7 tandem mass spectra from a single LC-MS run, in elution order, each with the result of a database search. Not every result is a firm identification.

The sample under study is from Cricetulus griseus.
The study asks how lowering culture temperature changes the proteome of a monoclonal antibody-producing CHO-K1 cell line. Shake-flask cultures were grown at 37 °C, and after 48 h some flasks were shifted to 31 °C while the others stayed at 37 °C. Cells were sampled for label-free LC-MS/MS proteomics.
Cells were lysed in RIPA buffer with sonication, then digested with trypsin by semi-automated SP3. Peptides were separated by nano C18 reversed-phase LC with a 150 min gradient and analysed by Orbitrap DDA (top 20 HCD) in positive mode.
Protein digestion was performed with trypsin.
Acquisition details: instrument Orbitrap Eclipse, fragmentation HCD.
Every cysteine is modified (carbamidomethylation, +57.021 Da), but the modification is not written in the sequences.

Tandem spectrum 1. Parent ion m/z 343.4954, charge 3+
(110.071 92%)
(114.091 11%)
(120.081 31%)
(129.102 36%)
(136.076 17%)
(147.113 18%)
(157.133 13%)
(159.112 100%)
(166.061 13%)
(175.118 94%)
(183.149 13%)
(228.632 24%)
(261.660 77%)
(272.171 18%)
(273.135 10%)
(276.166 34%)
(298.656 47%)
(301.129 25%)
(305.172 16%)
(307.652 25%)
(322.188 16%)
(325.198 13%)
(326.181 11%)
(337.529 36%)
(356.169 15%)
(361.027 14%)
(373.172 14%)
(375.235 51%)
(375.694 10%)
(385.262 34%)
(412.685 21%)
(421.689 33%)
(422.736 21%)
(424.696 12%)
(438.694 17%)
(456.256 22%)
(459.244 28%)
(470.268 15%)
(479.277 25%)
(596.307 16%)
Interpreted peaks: 175.118 y1; 322.188 y2; 459.244 y3; 596.307 y4; 298.656 y4(2+); 356.169 y5(2+); 421.689 y6(2+); 412.685 y6-18(2+); 159.112 a2; 110.071 immonium H; 120.081 immonium F
Proposed peptide: SVMDHHFR
Confidence: 99%
Elemental formula: C44H65N15O12S | Termini: one end was not made by the enzyme

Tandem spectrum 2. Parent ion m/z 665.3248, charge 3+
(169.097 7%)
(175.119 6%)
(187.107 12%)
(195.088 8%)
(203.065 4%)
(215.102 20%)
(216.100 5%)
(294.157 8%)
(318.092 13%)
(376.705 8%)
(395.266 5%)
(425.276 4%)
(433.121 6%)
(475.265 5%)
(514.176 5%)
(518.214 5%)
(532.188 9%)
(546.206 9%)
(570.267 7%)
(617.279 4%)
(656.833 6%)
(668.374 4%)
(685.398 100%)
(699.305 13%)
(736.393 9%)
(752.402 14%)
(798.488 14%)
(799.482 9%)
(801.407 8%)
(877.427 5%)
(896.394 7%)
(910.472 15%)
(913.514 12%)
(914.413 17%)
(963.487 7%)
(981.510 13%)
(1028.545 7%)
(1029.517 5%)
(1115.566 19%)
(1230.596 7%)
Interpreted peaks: 752.402 y6; 376.705 y6(2+); 910.472 y8; 981.510 y9; 195.088 b2; 294.157 b3; 570.267 b5; 699.305 b6; 896.394 b8-18
Proposed peptide: GHVFEESQVAGTPM(+31.99)FVVK
Confidence: 40%
Not ruled out: other, 60%

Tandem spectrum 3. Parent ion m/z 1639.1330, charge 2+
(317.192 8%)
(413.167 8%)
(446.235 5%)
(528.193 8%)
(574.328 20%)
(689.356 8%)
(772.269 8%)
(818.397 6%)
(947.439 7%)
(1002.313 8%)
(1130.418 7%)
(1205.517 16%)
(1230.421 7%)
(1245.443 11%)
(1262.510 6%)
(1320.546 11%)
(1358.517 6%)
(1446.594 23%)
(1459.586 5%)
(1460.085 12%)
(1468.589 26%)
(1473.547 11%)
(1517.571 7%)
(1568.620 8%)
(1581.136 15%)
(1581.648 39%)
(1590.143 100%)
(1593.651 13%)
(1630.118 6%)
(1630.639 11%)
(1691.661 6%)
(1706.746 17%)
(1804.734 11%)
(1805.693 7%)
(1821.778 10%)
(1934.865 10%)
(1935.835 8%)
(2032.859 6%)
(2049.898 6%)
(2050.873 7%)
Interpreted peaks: 317.192 y3; 446.235 y4; 574.328 y5; 689.356 y6; 818.397 y7; 947.439 y8; 1205.517 y10; 1320.546 y11; 1804.734 y15; 1517.571 y26(2+); 1130.418 b11; 1245.443 b12; 1358.517 b13; 1473.547 b14; 1446.594 y13-98; 1593.651 y14-98; 1706.746 y15-98; 1821.778 y16-98; 1934.865 y17-98; 2049.898 y18-98; 1262.510 y22-98(2+); 1468.589 y26-98(2+); 1568.620 b15-18; 1590.143 precursor-98(2+); 1630.118 precursor-18(2+); 1630.639 precursor-17(2+); 413.167 internal PAED; 528.193 internal PAEDD
Proposed peptide: AATPAEDDEDDDIDLFGS(+79.97)DEEEEDKEAAR
Confidence: 98%
Elemental formula: C129H194N33O65P

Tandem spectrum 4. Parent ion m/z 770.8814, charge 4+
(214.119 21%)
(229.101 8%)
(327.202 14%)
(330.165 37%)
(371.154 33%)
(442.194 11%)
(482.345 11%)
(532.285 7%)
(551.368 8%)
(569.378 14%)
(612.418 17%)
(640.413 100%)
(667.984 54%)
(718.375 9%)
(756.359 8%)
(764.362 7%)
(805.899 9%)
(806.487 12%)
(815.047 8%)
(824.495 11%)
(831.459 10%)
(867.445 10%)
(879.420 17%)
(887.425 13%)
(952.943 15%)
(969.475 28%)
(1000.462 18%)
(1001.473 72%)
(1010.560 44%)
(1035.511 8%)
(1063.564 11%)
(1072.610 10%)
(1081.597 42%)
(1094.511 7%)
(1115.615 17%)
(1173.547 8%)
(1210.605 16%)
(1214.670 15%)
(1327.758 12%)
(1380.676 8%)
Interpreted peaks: 867.445 y7; 1000.462 y17(2+); 482.345 b4; 569.378 b5; 640.413 b6; 824.495 b8; 1010.560 b10; 1081.597 b11; 551.368 b5-18; 806.487 b8-18; 612.418 a6; 371.154 internal PSAD; 442.194 internal PSADA
Proposed peptide: RVIISAPSADAPMFVMGMNQD(-18.01)KYDNSLK
Confidence: 25%
Not ruled out: RVIISAPSADAPMFVMGMNQDKYD(-18.01)NSLK, 5%; other, 70%
Positional isomers that this scan does not fully resolve.

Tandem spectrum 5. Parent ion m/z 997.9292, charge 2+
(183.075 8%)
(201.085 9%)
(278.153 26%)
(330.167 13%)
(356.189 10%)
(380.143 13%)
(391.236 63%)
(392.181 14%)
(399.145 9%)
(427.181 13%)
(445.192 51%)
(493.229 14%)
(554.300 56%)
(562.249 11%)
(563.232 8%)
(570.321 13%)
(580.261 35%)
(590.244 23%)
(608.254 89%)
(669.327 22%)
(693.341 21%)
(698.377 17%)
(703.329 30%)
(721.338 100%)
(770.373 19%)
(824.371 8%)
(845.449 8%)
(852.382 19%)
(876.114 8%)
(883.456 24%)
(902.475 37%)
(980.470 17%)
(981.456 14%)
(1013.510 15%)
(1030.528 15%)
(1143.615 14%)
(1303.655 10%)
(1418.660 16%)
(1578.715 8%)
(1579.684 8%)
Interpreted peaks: 356.189 y3; 570.321 y5; 698.377 y6; 845.449 y7; 902.475 y8; 1030.528 y9; 1143.615 y10; 1303.655 y11; 1418.660 y12; 1578.715 y13; 201.085 b2; 1013.510 y9-17; 824.371 y14-18(2+); 183.075 b2-18; 399.145 b4-18
Proposed peptide: EAESCDCLQGFQLTHSL
Confidence: 99%
Elemental formula: C82H127N23O31S2 | Termini: one end was not made by the enzyme

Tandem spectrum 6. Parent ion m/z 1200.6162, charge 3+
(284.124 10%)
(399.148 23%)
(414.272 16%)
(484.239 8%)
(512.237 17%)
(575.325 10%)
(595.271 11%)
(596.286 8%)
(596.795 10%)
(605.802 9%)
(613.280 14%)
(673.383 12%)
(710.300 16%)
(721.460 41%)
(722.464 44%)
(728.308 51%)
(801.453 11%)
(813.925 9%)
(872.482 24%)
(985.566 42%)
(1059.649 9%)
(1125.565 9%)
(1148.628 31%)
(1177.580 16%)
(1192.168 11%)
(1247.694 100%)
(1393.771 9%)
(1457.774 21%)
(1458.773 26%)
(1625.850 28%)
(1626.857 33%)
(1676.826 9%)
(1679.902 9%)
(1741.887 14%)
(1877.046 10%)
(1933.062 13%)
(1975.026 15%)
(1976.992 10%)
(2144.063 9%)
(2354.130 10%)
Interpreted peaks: 1457.774 y14; 1625.850 y16; 673.383 b7; 801.453 b8; 872.482 b9; 985.566 b10; 1148.628 b11; 1247.694 b12; 1975.026 b19; 1741.887 b17-17; 1676.826 b33-17(2+); 284.124 internal PAD; 399.148 internal PADD; 512.237 internal PADDL; 613.280 internal PADDLT; 1458.773 y14+i; 1626.857 y16+i
Proposed peptide: KGSITSVQAIYVPADDLTDPAPATTFAHLDATTVL
Confidence: 60%
Not ruled out: other, 40%

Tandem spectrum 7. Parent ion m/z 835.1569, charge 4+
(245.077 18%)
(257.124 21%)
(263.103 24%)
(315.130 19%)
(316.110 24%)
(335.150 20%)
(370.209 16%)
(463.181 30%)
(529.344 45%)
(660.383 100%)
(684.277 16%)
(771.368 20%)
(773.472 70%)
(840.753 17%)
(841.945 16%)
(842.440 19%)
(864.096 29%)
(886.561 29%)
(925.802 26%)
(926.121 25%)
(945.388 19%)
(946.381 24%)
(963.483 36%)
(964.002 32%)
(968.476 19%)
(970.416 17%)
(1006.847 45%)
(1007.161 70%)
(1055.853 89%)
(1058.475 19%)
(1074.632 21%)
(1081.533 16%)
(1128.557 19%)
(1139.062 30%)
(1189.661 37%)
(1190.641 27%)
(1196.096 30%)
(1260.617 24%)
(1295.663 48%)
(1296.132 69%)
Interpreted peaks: 529.344 y4; 660.383 y5; 773.472 y6; 886.561 y7; 1074.632 y9; 1189.661 y10; 841.945 y14(2+); 963.483 y16(2+); 1139.062 y19(2+); 1295.663 y22(2+); 864.096 y22(3+); 968.476 y25(3+); 1055.853 y27(3+); 245.077 internal DE; 263.103 internal FD; 463.181 internal AFDE; 842.440 y14(2+)+i
Proposed peptide: TAFDEAIAELDTLNEDSYKDSTLIMQLLR + a sodium ion in place of a proton (+21.982 Da) (site open)
Confidence: 40%
Not ruled out: other, 60%